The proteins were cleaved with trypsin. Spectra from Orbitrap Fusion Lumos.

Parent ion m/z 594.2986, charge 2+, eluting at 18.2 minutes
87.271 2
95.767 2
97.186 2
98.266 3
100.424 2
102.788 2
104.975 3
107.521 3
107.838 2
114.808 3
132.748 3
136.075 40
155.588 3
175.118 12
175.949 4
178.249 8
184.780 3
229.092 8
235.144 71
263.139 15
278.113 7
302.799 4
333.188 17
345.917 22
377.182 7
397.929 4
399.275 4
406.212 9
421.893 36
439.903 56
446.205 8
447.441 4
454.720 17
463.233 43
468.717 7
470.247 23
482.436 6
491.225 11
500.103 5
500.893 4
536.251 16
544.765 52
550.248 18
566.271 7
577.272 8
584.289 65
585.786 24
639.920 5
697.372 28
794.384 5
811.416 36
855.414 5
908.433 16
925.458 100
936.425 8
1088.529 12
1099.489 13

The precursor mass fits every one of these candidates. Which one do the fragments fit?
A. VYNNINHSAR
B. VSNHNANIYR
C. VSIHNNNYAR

Answer A: VYNNINHSAR.

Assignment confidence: 0.99
What each peak is: {"Imm-Y": 136.075, "y1": 175.118, "int(NN)": 229.092, "a2": 235.144, "b2": 263.139, "int(YN)": 278.113, "y3": 333.188, "b3": 377.182, "y7^2": 406.212, "y8-NH3^2": 454.720, "y8^2": 463.233, "y4": 470.247, "b4": 491.225, "y9-NH3^2": 536.251, "y9^2": 544.765, "y5": 584.289, "parent-NH3^2": 585.786, "y6": 697.372, "y7-NH3": 794.384, "y7": 811.416, "b7": 855.414, "y8-NH3": 908.433, "y8": 925.458, "y9": 1088.529}